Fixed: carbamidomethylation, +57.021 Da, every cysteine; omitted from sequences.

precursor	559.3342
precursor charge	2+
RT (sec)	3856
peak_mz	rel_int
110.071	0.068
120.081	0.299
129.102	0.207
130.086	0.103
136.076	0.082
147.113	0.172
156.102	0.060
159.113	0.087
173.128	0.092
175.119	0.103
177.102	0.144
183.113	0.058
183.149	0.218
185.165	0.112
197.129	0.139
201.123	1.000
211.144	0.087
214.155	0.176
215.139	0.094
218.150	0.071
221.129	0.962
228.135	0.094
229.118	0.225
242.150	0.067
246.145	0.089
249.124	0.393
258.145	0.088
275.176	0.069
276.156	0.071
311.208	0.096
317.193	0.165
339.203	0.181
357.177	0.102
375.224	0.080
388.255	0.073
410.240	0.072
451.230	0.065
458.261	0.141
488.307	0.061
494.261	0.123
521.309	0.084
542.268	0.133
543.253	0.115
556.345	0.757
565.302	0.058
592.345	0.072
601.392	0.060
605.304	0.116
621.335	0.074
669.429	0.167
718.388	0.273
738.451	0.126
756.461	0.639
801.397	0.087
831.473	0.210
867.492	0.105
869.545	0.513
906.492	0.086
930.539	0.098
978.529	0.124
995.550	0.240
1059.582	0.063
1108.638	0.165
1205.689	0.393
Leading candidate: TFISLPAGIAK
Match probability: 99%
Formula: C53H88N12O14 | Monoisotopic mass: 1116.6543 Da | Backbone bonds with an ion: 7 of 10 | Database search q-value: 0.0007 | Neutral mass: 1116.654 Da
Identified fragments: 120.081: imm(F); 129.102: y1-H2O; 130.086: y1-NH3; 147.113: y1; 183.149: LP-CO internal; 201.123: y2-NH3; 211.144: LP internal; 218.150: y2; 221.129: a2; 242.150: AGI internal; 249.124: b2; 339.203: LPAG internal; 388.255: y4; 410.240: PAGIA internal; 556.345: y6; 669.429: y7; 738.451: y8-H2O; 756.461: y8; 869.545: y9

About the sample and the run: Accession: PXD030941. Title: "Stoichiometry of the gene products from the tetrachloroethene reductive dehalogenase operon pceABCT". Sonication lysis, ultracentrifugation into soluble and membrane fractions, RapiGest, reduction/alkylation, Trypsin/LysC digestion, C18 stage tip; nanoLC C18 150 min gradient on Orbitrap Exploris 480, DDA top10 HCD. Digestion enzyme: trypsin. Acquisition was done on Orbitrap Exploris 480.